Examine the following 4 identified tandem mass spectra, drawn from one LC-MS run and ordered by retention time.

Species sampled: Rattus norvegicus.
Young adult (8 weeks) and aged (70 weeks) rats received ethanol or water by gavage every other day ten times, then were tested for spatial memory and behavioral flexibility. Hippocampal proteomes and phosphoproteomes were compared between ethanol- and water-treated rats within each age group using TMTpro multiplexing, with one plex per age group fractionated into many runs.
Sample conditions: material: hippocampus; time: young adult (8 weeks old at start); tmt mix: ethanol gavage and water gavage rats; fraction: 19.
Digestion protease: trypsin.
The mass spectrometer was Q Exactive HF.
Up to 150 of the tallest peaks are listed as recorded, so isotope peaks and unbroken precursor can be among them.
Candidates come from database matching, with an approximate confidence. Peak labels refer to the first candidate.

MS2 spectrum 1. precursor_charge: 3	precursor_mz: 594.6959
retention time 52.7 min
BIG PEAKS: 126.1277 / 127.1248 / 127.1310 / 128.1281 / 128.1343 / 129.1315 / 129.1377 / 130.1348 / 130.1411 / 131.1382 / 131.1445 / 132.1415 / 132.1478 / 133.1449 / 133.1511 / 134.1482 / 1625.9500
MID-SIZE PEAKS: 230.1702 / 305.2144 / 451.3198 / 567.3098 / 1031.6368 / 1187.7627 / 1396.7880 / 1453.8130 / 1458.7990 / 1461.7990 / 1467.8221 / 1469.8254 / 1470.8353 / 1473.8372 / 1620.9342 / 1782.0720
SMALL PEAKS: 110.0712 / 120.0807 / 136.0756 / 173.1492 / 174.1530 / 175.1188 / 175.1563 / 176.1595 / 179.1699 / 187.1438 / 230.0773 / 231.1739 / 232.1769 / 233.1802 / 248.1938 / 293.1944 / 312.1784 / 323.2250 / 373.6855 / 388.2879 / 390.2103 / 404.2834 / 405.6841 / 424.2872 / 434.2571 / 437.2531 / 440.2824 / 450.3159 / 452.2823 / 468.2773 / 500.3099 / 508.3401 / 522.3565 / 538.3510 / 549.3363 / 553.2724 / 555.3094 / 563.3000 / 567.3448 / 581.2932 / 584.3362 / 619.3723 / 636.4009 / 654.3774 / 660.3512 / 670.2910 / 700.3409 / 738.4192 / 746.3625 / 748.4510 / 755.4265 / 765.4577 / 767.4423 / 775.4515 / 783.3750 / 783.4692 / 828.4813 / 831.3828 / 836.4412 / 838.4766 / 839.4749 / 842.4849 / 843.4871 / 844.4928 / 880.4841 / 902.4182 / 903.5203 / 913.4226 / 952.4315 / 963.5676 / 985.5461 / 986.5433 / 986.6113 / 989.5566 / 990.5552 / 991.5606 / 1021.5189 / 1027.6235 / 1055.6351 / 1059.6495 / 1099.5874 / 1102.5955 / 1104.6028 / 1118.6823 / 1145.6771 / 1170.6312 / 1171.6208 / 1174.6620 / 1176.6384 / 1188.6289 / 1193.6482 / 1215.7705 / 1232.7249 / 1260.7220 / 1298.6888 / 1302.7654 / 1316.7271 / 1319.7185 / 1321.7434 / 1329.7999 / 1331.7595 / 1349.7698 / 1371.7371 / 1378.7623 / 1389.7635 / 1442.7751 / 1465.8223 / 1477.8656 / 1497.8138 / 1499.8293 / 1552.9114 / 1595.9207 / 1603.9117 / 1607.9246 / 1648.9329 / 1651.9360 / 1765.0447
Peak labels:
mz,ion
451.3198,y_1 +K(+304.21)
522.3565,y_2 +A
636.4009,y_3 +N
783.4692,y_4 +F
1215.7705,y_5 +K(+304.21)
452.2823,b_1 +(+304.21)-F
567.3098,b_2 +D
500.3099,b_3^2+ +K(+304.21)
1260.7220,b_5 +FN
1331.7595,b_6 +A
619.3723,y_3-NH3
765.4577,y_4-H2O
424.2872,a_1
1232.7249,a_5
1782.0720,prec
120.0807,immonium F
305.2144,whole tag
126.1277,reporter
127.1248,reporter
127.1310,reporter
128.1281,reporter
128.1343,reporter
129.1315,reporter
129.1377,reporter
130.1348,reporter
130.1411,reporter
131.1382,reporter
131.1445,reporter
132.1415,reporter
132.1478,reporter
133.1449,reporter
133.1511,reporter
134.1482,reporter
Likeliest peptide: (+304.21)-FDK(+304.21)FNAK(+304.21)
Conf.: probable
Competing matches: nothing close
Chemical formula: C65[13C]21H135N13[15N]6O20
Monoisotopic mass: 1781.0657 Da
Matched intensity: 69%
Species: Rattus norvegicus
Order not shown by the fragments: none

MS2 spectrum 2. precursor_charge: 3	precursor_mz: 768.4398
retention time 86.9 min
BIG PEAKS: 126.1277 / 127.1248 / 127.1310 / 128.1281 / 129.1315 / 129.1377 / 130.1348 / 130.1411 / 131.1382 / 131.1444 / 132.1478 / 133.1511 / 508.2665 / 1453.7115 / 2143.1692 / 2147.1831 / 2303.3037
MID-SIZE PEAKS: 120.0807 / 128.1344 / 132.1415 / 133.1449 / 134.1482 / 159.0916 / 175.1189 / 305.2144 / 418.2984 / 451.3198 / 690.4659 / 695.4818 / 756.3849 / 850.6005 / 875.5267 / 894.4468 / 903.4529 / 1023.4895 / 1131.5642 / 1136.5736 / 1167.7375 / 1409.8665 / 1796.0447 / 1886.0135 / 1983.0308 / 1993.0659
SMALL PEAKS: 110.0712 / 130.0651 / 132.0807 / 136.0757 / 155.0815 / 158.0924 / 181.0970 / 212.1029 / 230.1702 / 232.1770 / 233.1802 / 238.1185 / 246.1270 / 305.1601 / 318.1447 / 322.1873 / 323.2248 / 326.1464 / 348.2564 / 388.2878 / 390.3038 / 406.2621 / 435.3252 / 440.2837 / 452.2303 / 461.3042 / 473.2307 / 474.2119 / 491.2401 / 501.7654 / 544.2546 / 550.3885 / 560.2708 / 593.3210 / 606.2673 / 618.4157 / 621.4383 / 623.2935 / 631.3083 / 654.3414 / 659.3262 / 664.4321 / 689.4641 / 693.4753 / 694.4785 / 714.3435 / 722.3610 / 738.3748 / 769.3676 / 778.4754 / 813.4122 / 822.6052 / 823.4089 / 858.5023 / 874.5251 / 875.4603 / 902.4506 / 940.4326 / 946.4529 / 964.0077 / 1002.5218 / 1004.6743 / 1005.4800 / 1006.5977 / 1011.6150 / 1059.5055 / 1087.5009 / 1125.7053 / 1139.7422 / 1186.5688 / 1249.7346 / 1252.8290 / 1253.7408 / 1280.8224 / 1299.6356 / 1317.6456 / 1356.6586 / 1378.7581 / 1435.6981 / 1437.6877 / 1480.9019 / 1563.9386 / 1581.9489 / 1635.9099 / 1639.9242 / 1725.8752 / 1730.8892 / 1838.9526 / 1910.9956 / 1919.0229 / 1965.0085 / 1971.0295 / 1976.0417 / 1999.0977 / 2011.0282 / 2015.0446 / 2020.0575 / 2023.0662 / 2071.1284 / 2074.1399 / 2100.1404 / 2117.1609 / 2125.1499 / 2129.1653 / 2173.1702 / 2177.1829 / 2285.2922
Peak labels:
mz,ion
175.1189,y_1 +R
322.1873,y_2 +F
508.2665,y_3 +W
623.2935,y_4 +D
722.3610,y_5 +V
823.4089,y_6 +T
894.4468,y_7 +A
1023.4895,y_8 +E
1136.5736,y_9 +L
1299.6356,y_10 +Y
1356.6586,y_11 +G
1453.7115,y_12 +P
1886.0135,y_13 +K(+304.21)
418.2984,b_1 +(+304.21)-L
850.6005,b_2 +K(+304.21)
1004.6743,b_4 +PG
1167.7375,b_5 +Y
1280.8224,b_6 +L
1409.8665,b_7 +E
1480.9019,b_8 +A
1581.9489,b_9 +T
1796.0447,b_11 +VD
158.0924,y_1-NH3
305.1601,y_2-NH3
491.2401,y_3-NH3
246.1270,y_3-NH3^2+
606.2673,y_4-NH3
1005.4800,y_8-H2O
1435.6981,y_12-H2O
1563.9386,b_9-H2O
390.3038,a_1
822.6052,a_2
1139.7422,a_5
1252.8290,a_6
2303.3037,prec
155.0815,int. PG
318.1447,int. PGY
560.2708,int. PGYLE
631.3083,int. PGYLEA
120.0807,immonium F
136.0757,immonium Y
159.0916,immonium W
305.2144,whole tag
126.1277,reporter
127.1248,reporter
127.1310,reporter
128.1281,reporter
128.1344,reporter
129.1315,reporter
129.1377,reporter
130.1348,reporter
130.1411,reporter
131.1382,reporter
131.1444,reporter
132.1415,reporter
132.1478,reporter
133.1449,reporter
133.1511,reporter
134.1482,reporter
Likeliest peptide: (+304.21)-LK(+304.21)PGYLEATVDWFR
Conf.: secure
Competing matches: nothing close
Chemical formula: C97[13C]14H169N21[15N]4O27
Monoisotopic mass: 2302.2971 Da
Matched intensity: 69%
Species: Rattus norvegicus
Order not shown by the fragments: none

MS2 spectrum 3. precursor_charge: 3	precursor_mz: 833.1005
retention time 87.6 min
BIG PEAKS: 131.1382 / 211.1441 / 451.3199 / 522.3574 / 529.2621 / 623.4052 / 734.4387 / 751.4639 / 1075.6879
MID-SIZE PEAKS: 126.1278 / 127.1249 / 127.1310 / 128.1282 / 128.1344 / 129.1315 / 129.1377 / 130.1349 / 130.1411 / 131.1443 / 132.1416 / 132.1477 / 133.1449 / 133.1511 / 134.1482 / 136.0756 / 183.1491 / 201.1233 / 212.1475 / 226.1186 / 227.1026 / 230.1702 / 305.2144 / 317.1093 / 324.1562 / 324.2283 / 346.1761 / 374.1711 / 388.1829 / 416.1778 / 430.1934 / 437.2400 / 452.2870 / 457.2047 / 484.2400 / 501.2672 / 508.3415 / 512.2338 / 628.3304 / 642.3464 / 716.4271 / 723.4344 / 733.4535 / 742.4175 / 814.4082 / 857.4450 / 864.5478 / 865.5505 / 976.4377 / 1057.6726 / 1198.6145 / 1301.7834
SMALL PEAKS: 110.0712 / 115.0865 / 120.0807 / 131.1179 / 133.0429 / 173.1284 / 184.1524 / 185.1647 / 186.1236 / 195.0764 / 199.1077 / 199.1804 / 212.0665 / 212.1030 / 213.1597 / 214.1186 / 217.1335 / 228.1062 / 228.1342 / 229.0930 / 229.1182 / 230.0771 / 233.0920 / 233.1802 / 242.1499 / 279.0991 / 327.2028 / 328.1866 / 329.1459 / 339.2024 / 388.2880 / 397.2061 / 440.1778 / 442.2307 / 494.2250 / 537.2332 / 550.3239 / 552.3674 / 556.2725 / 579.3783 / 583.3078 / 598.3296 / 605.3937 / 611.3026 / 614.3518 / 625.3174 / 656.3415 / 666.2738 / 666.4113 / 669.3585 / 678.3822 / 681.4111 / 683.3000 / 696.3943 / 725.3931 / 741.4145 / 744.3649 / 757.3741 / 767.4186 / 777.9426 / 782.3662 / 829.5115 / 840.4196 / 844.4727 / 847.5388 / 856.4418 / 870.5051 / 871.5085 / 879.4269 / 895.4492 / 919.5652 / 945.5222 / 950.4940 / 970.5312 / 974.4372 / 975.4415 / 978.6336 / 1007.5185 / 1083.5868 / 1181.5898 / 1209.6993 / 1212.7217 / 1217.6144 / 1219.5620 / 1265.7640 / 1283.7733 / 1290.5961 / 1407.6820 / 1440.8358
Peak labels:
mz,ion
451.3199,y_1 +K(+304.21)
508.3415,y_2 +G
579.3783,y_3 +A
666.4113,y_4 +S
723.4344,y_5 +G
870.5051,y_6 +F
656.3415,b_3 +(+304.21)-YGM
814.4082,b_5 +SA
974.4372,b_6 +C(+57.02)
120.0807,immonium F
133.0429,immonium C(cam)
136.0756,immonium Y
305.2144,whole tag
126.1278,reporter
127.1249,reporter
127.1310,reporter
128.1282,reporter
128.1344,reporter
129.1315,reporter
129.1377,reporter
130.1349,reporter
130.1411,reporter
131.1382,reporter
131.1443,reporter
132.1416,reporter
132.1477,reporter
133.1449,reporter
133.1511,reporter
134.1482,reporter
Likeliest peptide: (+304.21)-YGMSAC(+57.02)PFAPQLFGSAGK(+304.21)
Conf.: probable
Competing matches: nothing close
Chemical formula: C101[13C]14H175N23[15N]4O30S2
Monoisotopic mass: 2496.2791 Da
Matched intensity: 32%
Species: Rattus norvegicus
Order not shown by the fragments: Y1-M3, S4-A5, P7-L12

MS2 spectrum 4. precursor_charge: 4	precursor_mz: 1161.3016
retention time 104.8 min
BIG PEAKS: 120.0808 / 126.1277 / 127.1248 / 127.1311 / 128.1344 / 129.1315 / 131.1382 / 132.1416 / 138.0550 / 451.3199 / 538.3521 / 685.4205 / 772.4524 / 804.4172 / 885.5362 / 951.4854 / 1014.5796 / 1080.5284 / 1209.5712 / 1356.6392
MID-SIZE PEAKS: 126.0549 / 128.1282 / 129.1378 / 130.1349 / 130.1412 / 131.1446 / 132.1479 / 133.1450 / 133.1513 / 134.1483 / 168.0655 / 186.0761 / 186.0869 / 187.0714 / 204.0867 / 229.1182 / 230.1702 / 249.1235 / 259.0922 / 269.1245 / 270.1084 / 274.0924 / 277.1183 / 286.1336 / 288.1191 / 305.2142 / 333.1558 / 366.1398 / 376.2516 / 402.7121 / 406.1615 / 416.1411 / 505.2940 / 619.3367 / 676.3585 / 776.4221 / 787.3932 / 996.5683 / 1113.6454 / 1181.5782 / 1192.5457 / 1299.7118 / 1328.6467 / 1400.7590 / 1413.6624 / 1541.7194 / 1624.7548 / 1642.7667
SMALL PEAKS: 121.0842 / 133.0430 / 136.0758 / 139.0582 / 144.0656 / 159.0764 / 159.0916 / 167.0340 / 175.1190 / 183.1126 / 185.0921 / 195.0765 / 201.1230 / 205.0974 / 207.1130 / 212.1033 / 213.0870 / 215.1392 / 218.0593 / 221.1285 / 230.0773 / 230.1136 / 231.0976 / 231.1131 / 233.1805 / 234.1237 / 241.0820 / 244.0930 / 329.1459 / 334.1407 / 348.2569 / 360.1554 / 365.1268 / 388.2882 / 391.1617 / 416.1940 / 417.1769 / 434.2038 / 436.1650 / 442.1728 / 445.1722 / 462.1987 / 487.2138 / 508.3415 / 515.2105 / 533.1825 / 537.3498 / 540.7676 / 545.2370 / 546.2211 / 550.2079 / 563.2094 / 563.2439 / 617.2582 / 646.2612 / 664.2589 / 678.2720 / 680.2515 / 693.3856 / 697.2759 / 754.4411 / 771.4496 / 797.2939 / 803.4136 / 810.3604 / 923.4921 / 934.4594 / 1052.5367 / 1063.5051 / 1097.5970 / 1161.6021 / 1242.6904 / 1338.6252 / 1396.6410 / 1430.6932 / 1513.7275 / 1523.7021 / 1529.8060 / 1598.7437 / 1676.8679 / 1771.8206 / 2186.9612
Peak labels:
mz,ion
451.3199,y_1 +K(+304.21)
538.3521,y_2 +S
685.4205,y_3 +F
772.4524,y_4 +S
885.5362,y_5 +L
1014.5796,y_6 +E
1113.6454,y_7 +V
1242.6904,y_8 +E
1299.7118,y_9 +G
1400.7590,y_10 +T
1529.8060,y_11 +E
1676.8679,y_12 +F
376.2516,b_1 +(+304.21)-A
505.2940,b_2 +E
619.3367,b_3 +N
676.3585,b_4 +G
804.4172,b_5 +Q
951.4854,b_6 +F
1080.5284,b_7 +E
1209.5712,b_8 +E
1356.6392,b_9 +F
1413.6624,b_10 +G
1541.7194,b_11 +Q
1642.7667,b_12 +T
754.4411,y_4-H2O
996.5683,y_6-H2O
787.3932,b_5-NH3
934.4594,b_6-NH3
1063.5051,b_7-NH3
1192.5457,b_8-NH3
1338.6252,b_9-H2O
1396.6410,b_10-NH3
1523.7021,b_11-H2O
1624.7548,b_12-H2O
1771.8206,b_13-H2O
2186.9612,b_17-H2O
348.2569,a_1
776.4221,a_5
923.4921,a_6
1052.5367,a_7
1181.5782,a_8
1328.6467,a_9
1513.7275,a_11
159.0764,int. TG
183.1126,int. LS-H2O
186.0869,int. GQ
187.0714,int. GE
201.1230,int. LS
205.0974,int. FG
212.1033,int. QT-H2O
213.0870,int. ET-H2O
218.0593,int. GC(+57.02)
221.1285,int. TF-CO
229.1182,int. EV
230.0773,int. ND
230.1136,int. QT
231.0976,int. ET
231.1131,int. TF-H2O
241.0820,int. EE-H2O
244.0930,int. EN
249.1235,int. TF
259.0922,int. EE
270.1084,int. ETG-H2O
277.1183,int. FE
288.1191,int. ETG
329.1459,int. NDV
333.1558,int. GQF
334.1407,int. EFG
365.1268,int. GC(+57.02)F
391.1617,int. NFE
406.1615,int. FEE
416.1411,int. GEND
434.2038,int. FGQT
436.1650,int. GC(+57.02)FA
462.1987,int. GQFE
120.0808,immonium F
133.0430,immonium C(cam)
305.2142,whole tag
126.1277,reporter
127.1248,reporter
127.1311,reporter
128.1282,reporter
128.1344,reporter
129.1315,reporter
129.1378,reporter
130.1349,reporter
130.1412,reporter
131.1382,reporter
131.1446,reporter
132.1416,reporter
132.1479,reporter
133.1450,reporter
133.1513,reporter
134.1483,reporter
121.0842,immonium F 13C
Likeliest peptide: (+304.21)-AENGQFEEFGQTFGENDVIGC(+57.02)FANFETGEVELSFSK(+304.21)
Conf.: secure
Competing matches: nothing close
Chemical formula: C194[13C]14H303N45[15N]4O69S
Monoisotopic mass: 4641.1779 Da
Matched intensity: 84%
Species: Rattus norvegicus
Order not shown by the fragments: F13-N24